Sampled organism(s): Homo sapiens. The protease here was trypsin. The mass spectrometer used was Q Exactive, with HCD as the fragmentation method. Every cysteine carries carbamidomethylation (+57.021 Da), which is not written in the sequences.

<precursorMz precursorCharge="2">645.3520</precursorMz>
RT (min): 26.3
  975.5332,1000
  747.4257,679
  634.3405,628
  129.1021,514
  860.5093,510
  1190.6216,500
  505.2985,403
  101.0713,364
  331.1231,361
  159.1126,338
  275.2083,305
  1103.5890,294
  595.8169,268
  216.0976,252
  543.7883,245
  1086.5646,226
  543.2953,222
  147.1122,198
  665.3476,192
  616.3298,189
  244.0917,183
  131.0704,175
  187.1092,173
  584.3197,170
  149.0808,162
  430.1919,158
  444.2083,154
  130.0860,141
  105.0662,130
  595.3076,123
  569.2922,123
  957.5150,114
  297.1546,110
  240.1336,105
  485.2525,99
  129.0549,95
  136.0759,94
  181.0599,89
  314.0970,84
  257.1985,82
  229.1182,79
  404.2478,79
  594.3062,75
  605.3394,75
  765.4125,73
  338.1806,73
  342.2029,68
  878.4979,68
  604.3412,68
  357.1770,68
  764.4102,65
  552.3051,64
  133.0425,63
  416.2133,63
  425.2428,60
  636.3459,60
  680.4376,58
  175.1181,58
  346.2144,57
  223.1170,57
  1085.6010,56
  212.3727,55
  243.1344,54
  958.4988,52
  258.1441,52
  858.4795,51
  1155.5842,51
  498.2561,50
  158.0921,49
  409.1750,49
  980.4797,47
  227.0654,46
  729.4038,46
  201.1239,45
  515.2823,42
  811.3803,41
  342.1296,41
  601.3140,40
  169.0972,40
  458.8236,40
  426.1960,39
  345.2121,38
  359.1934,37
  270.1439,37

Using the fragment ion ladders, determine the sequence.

Precursor (2+) at m/z 645.3520: neutral mass 1288.689 Da.

y series, C-terminal residue first, counted from water plus a proton (19.018):
y1 147.1122: +128.0944 = K
y2 275.2083: +128.0961 = K
y3 404.2478: +129.0395 = E
y4 505.2985: +101.0507 = T
y5 634.3405: +129.0420 = E
y6 747.4257: +113.0852 = L/I
y7 860.5093: +113.0836 = L/I
y8 975.5332: +115.0239 = D
y9 1103.5890: +128.0558 = Q
y10 1190.6216: +87.0326 = S
How far from the last y ion to MH+? 99.08 = V

b series, read from the N-terminus, starting from a proton (1.007):
b2 187.1092: +186.1019 = a gap consistent with S + V
b4 430.1919: +243.0827 = a gap consistent with D + Q, or E + N, or G + W

The match is the peptide VSQDLIETEKK. Its calculated mass is 1288.687 Da. These steps cannot tell L from I.

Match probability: 0.99
Fragment annotation:
101.0713 imm Q
129.1021 y1-H2O
130.0860 y1-NH3
147.1122 y1
159.1126 a2
169.0972 b2-H2O
187.1092 b2
201.1239 internal DL-CO
216.0976 internal SQ
229.1182 internal DL
240.1336 internal EK-H2O
243.1344 internal IE
244.0917 internal QD
257.1985 y2-H2O
258.1441 internal EK
275.2083 y2
297.1546 b3-H2O
331.1231 internal SQD
342.2029 internal DLI
357.1770 internal QDL
359.1934 internal TEK
404.2478 y3
430.1919 b4
444.2083 internal SQDL
505.2985 y4
543.2953 y9-H2O++
543.7883 y9-NH3++
552.3051 y9++
595.8169 y10++
616.3298 y5-H2O
634.3405 y5
636.3459 precursor-H2O++
729.4038 y6-H2O
747.4257 y6
860.5093 y7
957.5150 y8-H2O
958.4988 y8-NH3
975.5332 y8
1085.6010 y9-H2O
1086.5646 y9-NH3
1103.5890 y9
1190.6216 y10